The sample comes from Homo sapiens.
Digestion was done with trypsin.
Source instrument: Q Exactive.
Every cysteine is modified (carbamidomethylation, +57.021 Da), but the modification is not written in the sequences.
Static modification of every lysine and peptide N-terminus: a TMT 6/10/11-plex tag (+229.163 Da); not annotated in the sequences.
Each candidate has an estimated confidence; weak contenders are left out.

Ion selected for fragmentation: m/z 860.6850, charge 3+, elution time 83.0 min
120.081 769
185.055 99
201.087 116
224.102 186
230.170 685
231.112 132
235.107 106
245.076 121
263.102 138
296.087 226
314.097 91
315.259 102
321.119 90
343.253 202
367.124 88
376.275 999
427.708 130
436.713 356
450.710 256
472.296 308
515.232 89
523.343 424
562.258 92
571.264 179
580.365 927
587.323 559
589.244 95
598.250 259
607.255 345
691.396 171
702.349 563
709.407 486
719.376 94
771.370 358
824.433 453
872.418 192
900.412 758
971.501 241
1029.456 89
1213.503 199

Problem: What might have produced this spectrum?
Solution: {"LEDDS(ph)EES(ph)DAEFDEGFK": "99%"}

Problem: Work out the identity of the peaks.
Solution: 376.275 -> y1+ | 580.365 -> y3+ | 120.081 -> immonium F | 900.412 -> b6-H3PO4+ | 230.170 -> tag ion | 702.349 -> b4+ | 587.323 -> b3+ | 709.407 -> y4+ | 824.433 -> y5+ | 523.343 -> y2+ | 771.370 -> b5-H3PO4+ | 472.296 -> b2+ | 971.501 -> y6+ | 343.253 -> b1+ | 691.396 -> y4-H2O+ | 263.102 -> FD internal | 245.076 -> ED internal | 201.087 -> AE internal | 235.107 -> FD-CO internal | 315.259 -> a1+ | 1029.456 -> b7-H3PO4+